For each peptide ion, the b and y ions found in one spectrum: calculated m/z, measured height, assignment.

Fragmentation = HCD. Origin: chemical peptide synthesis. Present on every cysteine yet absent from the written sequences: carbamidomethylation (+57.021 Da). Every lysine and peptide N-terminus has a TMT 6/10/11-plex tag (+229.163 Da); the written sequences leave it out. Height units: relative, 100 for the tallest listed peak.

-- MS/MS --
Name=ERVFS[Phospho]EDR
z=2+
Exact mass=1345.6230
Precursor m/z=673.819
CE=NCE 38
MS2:
175.119 <100> "y1"
290.146 <51> "y2"
515.314 <9> "b2"
359.213 <8> "b1"
419.188 <6> "y3"
761.451 <5> "b4"

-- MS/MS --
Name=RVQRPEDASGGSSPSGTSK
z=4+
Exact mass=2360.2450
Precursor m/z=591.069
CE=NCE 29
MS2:
778.903 <100> "b13++"
463.308 <70> "y2"
403.234 <62> "y6++"
708.409 <45> "y5"
621.377 <43> "y4"
376.276 <32> "y1"
564.355 <30> "y3"
519.604 <24> "b13+++"
735.387 <24> "b12++"
899.456 <21> "b16++"
555.815 <16> "b7++"
870.945 <16> "b15++"
805.462 <15> "y6"
691.871 <13> "b11++"
590.804 <10> "y11++"
580.966 <9> "b15+++"
490.593 <7> "b12+++"
633.655 <7> "b17+++"
282.681 <5> "y3++"
498.301 <4> "b6++"
599.973 <4> "b16+++"
446.750 <3> "y7++"
551.955 <3> "b14+++"
232.158 <2> "y2++"
311.192 <2> "y4++"
461.583 <2> "b11+++"

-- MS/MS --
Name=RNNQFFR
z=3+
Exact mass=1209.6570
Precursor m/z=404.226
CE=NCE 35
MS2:
175.119 <100> "y1"
322.187 <26> "y2"
371.712 <14> "b4++"
469.256 <11> "y3"
597.314 <8> "y4"
445.246 <6> "b5++"
307.682 <4> "b3++"
614.357 <4> "b3"
193.639 <3> "b1++"
711.357 <3> "y5"
825.400 <3> "y6"
250.661 <2> "b2++"
500.314 <2> "b2"
889.484 <2> "b5"

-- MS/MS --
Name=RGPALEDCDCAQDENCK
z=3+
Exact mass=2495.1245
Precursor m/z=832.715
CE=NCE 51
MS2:
484.772 <100> "b7++"
376.276 <61> "y1"
386.271 <46> "b1"
427.258 <46> "b6++"
536.306 <37> "y2"
306.195 <34> "b4++"
611.383 <34> "b4"
968.536 <30> "b7"
622.301 <29> "b9++"
362.737 <19> "b5++"
650.349 <19> "y3"
540.346 <15> "b3"
853.509 <15> "b6"
270.676 <11> "b3++"
724.467 <11> "b5"
779.392 <10> "y4"
1243.594 <9> "b9"
193.639 <8> "b1++"
443.293 <8> "b2"
564.787 <8> "b8++"
222.150 <6> "b2++"
894.419 <4> "y5"
1128.567 <2> "b8"

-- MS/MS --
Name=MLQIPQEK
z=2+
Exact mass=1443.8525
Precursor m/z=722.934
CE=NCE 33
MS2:
730.430 <100> "y4"
602.353 <55> "b3"
715.437 <55> "b4"
376.276 <25> "y1"
361.211 <22> "b1"
474.295 <17> "b2"
843.514 <12> "y5"
1084.656 <10> "y7"
971.572 <9> "y6"
505.318 <6> "y2"
1069.591 <5> "b7"
542.832 <4> "y7++"
633.377 <3> "y3"